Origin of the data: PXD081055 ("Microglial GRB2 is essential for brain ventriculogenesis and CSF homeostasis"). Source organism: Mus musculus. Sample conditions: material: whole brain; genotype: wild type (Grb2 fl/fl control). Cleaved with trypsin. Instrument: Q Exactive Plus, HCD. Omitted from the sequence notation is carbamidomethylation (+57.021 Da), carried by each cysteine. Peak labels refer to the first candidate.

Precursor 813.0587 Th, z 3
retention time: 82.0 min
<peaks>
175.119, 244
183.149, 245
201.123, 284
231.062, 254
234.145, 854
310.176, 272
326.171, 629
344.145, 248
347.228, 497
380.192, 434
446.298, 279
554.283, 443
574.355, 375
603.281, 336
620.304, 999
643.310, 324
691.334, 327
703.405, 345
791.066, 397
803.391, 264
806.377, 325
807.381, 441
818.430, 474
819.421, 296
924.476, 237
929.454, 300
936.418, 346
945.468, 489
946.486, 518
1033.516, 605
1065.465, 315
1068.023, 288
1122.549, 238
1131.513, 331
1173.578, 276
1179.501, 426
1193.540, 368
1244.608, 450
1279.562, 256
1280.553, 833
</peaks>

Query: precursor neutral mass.
2436.154 Da, found by subtracting 1.00728 from the m/z and multiplying the difference by 3.

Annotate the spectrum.
m/z 234.145: y2 +SK
m/z 347.228: y3 +I
m/z 446.298: y4 +V
m/z 574.355: y6 +GA
m/z 703.405: y7 +E
m/z 818.430: y8 +D
m/z 946.486: y9 +Q
m/z 1033.516: y10 +S
m/z 1193.540: y11 +C
m/z 620.304: b5
m/z 945.468: b8 +PLD
m/z 1173.578: b10 +LD
m/z 1244.608: b11 +A
m/z 929.454: y9-NH3
m/z 603.281: b5-NH3
m/z 807.381: precursor-NH3^3
m/z 201.123: IS internal
m/z 326.171: PLD internal
m/z 344.145: DLD internal
m/z 554.283: PLDLD internal

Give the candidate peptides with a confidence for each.
KYEAQPLDLDACSQDEGAVISK
ID confidence: near certain
Also possible: none found

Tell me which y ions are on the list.
y2, y3, y4, y6, y7, y8, y9, y10 and y11.

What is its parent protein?
Transforming acidic coiled-coil-containing protein 1 (Tacc1, Q6Y685), residues 468 to 489.